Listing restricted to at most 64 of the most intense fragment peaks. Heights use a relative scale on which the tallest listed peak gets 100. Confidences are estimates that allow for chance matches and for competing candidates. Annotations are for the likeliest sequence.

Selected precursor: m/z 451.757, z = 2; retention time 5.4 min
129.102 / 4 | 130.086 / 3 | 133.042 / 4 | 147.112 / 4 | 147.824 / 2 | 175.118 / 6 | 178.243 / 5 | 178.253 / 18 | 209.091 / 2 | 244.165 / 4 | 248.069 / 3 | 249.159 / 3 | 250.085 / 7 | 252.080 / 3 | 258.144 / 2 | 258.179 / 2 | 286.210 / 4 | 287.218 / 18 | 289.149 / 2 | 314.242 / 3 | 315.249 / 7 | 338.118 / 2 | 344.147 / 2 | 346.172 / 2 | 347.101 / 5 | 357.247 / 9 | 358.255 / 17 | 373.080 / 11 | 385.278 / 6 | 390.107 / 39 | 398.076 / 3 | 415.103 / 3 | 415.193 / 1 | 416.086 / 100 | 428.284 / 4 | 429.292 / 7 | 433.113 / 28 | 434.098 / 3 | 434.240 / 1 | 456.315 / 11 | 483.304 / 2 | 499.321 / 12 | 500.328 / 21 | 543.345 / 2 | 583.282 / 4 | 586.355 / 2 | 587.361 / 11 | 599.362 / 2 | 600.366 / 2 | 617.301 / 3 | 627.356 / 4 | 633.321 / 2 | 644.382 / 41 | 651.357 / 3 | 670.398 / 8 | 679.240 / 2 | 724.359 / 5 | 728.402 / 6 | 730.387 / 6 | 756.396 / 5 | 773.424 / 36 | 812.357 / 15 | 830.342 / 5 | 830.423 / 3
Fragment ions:
ion	m/z
c_7	644.382
c_8	773.424
c_5	500.328
c_2	287.218
c_3	358.255
c_5-H	499.321
c_6	587.361
c_3-H	357.247
c_4	429.292
a_8	728.402
z_8	730.387
b_8	756.396
c_4-H	428.284
b_7	627.356
y_1-H2O	129.102
y_1	147.112
c_2-H	286.210
z_7	617.301
y_1-NH3	130.086
b_5	483.304
c_6-H	586.355
a_7	599.362
y_2-H2O	258.144
y_7	633.321
Candidates, best first:
1) RLAAASGEK (99%)
Mods: none
Molecular formula: C37H67N13O13
Explained intensity: 40%
Backbone bonds with an ion: 8 of 8
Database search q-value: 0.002
Protein's organism: Achromobacter lyticus
Neutral mass: 901.499 Da

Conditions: Source organism: Homo sapiens. Experimental condition: material: blood plasma IgG; clinical group: healthy control. Proteins were subjected to digestion with trypsin. Spectra were acquired by EThcD fragmentation; the instrument was Orbitrap Fusion Lumos.